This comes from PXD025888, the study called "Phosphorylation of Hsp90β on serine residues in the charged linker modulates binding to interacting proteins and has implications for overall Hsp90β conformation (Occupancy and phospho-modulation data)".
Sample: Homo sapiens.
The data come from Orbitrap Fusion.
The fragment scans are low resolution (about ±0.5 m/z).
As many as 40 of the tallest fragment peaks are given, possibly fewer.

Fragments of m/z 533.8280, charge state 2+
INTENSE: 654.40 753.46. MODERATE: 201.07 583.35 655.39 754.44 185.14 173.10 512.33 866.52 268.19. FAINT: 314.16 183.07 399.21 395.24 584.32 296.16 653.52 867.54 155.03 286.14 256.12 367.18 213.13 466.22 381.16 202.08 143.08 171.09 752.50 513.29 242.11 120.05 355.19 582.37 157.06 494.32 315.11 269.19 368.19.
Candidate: EAIVAALLTR(+10.01), probability 99%
Precursor mass error: -0.7 ppm | Intensity explained: 86% | Bonds covered: 7 of 9 | Taxon: Homo sapiens | Observed mass: 1065.641 Da
Annotated peaks: 173.10 a2 | 183.07 b2-H2O | 185.14 y1 | 201.07 b2 | 268.19 y2-H2O | 296.16 b3-H2O | 314.16 b3 | 381.16 y3-H2O | 395.24 b4-H2O | 399.21 y3 | 466.22 b5-H2O | 494.32 y4-H2O | 512.33 y4 | 513.29 y4 isotope | 583.35 y5 | 584.32 y5 isotope | 654.40 y6 | 655.39 y6 isotope | 753.46 y7 | 754.44 y7 isotope | 866.52 y8 | 867.54 y8 isotope